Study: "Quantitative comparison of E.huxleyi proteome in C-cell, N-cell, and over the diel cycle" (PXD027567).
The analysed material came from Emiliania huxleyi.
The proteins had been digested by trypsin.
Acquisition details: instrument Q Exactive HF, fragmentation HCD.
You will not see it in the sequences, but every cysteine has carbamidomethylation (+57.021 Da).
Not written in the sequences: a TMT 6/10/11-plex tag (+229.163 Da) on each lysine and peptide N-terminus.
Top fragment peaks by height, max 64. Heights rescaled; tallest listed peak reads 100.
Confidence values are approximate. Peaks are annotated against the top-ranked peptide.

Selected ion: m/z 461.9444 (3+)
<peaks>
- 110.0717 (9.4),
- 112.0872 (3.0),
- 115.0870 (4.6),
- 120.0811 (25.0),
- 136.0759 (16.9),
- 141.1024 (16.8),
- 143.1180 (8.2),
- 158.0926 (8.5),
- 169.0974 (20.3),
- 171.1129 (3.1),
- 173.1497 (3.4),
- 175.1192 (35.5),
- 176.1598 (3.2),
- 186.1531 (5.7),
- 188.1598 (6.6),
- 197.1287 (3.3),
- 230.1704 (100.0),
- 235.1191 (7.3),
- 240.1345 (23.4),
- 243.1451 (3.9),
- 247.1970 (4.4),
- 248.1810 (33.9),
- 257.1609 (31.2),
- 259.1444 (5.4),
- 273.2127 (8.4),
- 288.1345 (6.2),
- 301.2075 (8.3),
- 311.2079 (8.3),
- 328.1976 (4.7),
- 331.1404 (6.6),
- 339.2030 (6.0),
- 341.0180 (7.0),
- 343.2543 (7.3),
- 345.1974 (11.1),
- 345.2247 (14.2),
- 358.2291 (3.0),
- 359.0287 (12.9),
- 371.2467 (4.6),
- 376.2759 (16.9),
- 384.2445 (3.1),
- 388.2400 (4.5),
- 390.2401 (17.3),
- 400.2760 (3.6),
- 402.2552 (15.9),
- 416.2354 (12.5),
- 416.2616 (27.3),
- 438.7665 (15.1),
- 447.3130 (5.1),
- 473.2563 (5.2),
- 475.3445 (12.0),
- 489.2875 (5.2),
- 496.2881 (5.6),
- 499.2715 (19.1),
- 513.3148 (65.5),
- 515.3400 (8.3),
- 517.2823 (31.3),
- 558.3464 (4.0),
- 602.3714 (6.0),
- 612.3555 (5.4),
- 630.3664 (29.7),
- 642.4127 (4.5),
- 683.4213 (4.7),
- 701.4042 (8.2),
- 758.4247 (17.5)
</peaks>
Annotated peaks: 175.1192 y1, 345.2247 y3, 416.2616 y4, 513.3148 y5, 257.1609 y5++, 683.4213 y7, 345.1974 b1, 416.2354 b2, 517.2823 b3, 630.3664 b4, 701.4042 b5, 758.4247 b6, 158.0926 y1-NH3, 328.1976 y3-NH3, 496.2881 y5-NH3, 499.2715 b3-H2O, 612.3555 b4-H2O, 388.2400 a2, 489.2875 a3, 602.3714 a4, 141.1024 internal PA-CO, 143.1180 internal GL-CO, 169.0974 internal PA, 171.1129 internal GL, 240.1345 internal PAA, 339.2030 internal AGLP, 112.0872 imm(R-NH3), 230.1704 whole tag
Suggested sequence: DATLAGLPAAVR (secure, 99%)
Calculated mass: 1382.8085 Da; Matched intensity: 63%; Bonds covered: 10 of 11; Precursor neutral mass: 1382.811 Da; Residues the ladder does not order: A10-V11